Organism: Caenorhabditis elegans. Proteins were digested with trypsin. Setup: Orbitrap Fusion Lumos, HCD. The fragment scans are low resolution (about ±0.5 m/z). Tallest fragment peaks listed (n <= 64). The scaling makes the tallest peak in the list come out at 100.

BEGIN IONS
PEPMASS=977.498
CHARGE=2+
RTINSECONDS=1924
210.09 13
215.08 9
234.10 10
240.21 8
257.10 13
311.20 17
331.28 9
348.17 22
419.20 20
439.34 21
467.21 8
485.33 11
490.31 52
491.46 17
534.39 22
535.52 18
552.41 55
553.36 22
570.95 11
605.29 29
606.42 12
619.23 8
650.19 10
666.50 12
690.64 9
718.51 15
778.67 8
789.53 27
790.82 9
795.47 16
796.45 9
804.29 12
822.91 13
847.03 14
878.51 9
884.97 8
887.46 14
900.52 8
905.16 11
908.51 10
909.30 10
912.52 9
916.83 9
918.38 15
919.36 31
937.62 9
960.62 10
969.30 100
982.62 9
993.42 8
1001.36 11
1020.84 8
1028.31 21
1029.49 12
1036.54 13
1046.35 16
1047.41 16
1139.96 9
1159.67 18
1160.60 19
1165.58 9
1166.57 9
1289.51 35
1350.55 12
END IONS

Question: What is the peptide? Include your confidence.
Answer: [Gln->pyro-Glu]-QAQKINELQEALDAANSK [firm]

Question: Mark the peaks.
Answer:
  234.10 y2 +SK
  348.17 y3 +N
  419.20 y4 +A
  490.31 y5 +A
  605.29 y6 +D
  718.51 y7 +L
  789.53 y8 +A
  918.38 y9 +E
  1159.67 y11 +LQ
  311.20 b3 +[Gln->pyro-Glu]-QAQ
  439.34 b4 +K
  552.41 b5 +I
  666.50 b6 +N
  795.47 b7 +E
  908.51 b8 +L
  1036.54 b9 +Q
  1165.58 b10 +E
  619.23 b11^2 +A
  331.28 y3-17
  900.52 y9-18
  534.39 b5-18
  491.46 y5 M+1
  553.36 b5 M+1
  606.42 y6 M+1
  796.45 b7 M+1

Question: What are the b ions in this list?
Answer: b3, b4, b5, b6, b7, b8, b9, b10 and b11.

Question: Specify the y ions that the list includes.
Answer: y2, y3, y4, y5, y6, y7, y8, y9 and y11.

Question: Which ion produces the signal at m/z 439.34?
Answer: It is b4 at m/z 439.34: the first 4 residues (QAQK), charge 1+.